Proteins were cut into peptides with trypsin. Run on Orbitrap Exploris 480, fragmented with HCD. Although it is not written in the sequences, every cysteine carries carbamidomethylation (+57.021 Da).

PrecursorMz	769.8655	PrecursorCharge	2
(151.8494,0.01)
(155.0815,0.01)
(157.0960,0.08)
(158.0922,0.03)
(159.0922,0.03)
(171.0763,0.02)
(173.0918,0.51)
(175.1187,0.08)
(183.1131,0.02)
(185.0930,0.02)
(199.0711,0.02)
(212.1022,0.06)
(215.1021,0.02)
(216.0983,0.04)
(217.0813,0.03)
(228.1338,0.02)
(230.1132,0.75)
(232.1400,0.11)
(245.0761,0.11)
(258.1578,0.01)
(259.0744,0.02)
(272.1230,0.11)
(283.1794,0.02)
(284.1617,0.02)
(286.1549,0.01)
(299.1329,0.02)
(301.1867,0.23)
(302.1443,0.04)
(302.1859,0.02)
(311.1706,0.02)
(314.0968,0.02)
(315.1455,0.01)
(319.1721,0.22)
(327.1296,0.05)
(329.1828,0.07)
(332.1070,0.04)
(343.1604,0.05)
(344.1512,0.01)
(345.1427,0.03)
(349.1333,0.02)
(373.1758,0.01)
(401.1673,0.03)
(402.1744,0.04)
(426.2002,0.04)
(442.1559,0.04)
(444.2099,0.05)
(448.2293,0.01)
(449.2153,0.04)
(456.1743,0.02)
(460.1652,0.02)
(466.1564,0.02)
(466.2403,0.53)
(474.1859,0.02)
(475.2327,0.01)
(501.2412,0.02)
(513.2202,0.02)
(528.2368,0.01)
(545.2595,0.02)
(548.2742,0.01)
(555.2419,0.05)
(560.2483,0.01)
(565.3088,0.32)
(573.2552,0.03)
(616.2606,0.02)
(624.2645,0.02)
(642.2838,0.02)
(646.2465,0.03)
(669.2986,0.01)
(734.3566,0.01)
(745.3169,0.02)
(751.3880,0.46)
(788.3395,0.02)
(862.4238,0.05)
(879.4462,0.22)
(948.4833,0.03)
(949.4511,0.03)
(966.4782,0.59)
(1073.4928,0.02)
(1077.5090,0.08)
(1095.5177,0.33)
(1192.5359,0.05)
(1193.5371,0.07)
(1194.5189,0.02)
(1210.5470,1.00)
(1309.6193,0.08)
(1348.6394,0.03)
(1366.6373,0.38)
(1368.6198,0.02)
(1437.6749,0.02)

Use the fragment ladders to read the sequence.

The precursor, m/z 769.8655 with charge state 2+, has neutral mass 1537.716 Da.

Stepping through the y ions from the C-terminus, beginning from water plus a proton (19.018):
y1 175.1187: +156.1009 = R
y2 232.1400: +57.0213 = G
y3 319.1721: +87.0321 = S
y4 466.2403: +147.0682 = F
y5 565.3088: +99.0685 = V
y6 751.3880: +186.0792 = W
y7 879.4462: +128.0582 = Q
y8 966.4782: +87.0320 = S
y9 1095.5177: +129.0395 = E
y10 1210.5470: +115.0293 = D
y11 1309.6193: +99.0723 = V
y12 1366.6373: +57.0180 = G
y13 1437.6749: +71.0376 = A
Spacing between the final y ion and MH+: 101.05 = T

b ions, from the N-terminus, starting at a proton (1.007):
b2 173.0918: +172.0845 = perhaps A + T (order unknown)
b3 230.1132: +57.0214 = G
b4 329.1828: +99.0696 = V
b5 444.2099: +115.0271 = D
b6 573.2552: +129.0453 = E
b8 788.3395: +215.0843 = perhaps N + T, or Q + S (order unknown)
b10 1073.4928: +285.1533 = perhaps E + R, or V + W (order unknown)

We match the spectrum to TAGVDESQWVFSGR, calculated mass 1537.716 Da.

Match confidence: 99%
Peak labels: {"b2-H2O": 155.0815, "GV internal": 157.0960, "y1-NH3": 158.0922, "imm. W": 159.0922, "b2": 173.0918, "y1": 175.1187, "ES-H2O internal": 199.0711, "b3-H2O": 212.1022, "VD internal": 215.1021, "SQ internal": 216.0983, "ES internal": 217.0813, "AGV internal": 228.1338, "b3": 230.1132, "y2": 232.1400, "DE internal": 245.0761, "WV-CO internal": 258.1578, "GVD internal": 272.1230, "WV internal": 286.1549, "a4": 301.1867, "y3-NH3": 302.1443, "b4-H2O": 311.1706, "DES-H2O internal": 314.0968, "QW internal": 315.1455, "y3": 319.1721, "ESQ-H2O internal": 327.1296, "b4": 329.1828, "DES internal": 332.1070, "AGVD internal": 343.1604, "ESQ internal": 345.1427, "GVDE internal": 401.1673, "SQW internal": 402.1744, "b5-H2O": 426.2002, "b5": 444.2099, "y4-H2O": 448.2293, "y4-NH3": 449.2153, "DESQ internal": 460.1652, "y4": 466.2403, "y8-NH3++": 475.2327, "SQWV internal": 501.2412, "a6": 545.2595, "b6-H2O": 555.2419, "y5": 565.3088, "b6": 573.2552, "y6-NH3": 734.3566, "y6": 751.3880, "b8": 788.3395, "y7-NH3": 862.4238, "y7": 879.4462, "y8-NH3": 949.4511, "y8": 966.4782, "b10": 1073.4928, "y9-H2O": 1077.5090, "y9": 1095.5177, "y10-H2O": 1192.5359, "y10-H2O isotope": 1193.5371, "y10": 1210.5470, "y11": 1309.6193, "y12": 1366.6373, "y13": 1437.6749}